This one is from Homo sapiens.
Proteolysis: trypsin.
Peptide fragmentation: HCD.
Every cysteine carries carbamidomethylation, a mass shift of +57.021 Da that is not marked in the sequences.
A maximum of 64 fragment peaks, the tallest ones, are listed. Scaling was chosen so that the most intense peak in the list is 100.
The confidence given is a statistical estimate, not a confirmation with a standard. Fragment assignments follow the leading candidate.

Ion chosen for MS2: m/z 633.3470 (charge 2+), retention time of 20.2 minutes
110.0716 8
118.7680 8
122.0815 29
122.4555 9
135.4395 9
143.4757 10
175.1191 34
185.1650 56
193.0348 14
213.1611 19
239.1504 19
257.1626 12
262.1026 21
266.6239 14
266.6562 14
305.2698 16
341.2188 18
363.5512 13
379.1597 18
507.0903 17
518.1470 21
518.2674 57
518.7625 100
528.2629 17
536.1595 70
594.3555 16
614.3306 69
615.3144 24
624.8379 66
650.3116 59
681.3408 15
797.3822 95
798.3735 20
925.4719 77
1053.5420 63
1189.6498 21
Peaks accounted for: 518.7625: y8-NH3++, 797.3822: y6, 925.4719: y7, 624.8379: p-NH3++, 1053.5420: y8, 650.3116: y5, 185.1650: a2, 175.1191: y1, 213.1611: b2, 341.2188: b3, 257.1626: internal QK, 110.0716: Imm-H
Best hit: LVQKFNHSHR [almost certain, 99%]
Chemical formula: C56H88N20O14
Theoretical neutral mass: 1264.6789 Da
Bond coverage: 5 of 9
Taxon: Homo sapiens
Neutral mass: 1264.679 Da
Order not fixed by the main ion series: L1-V2, N6-H9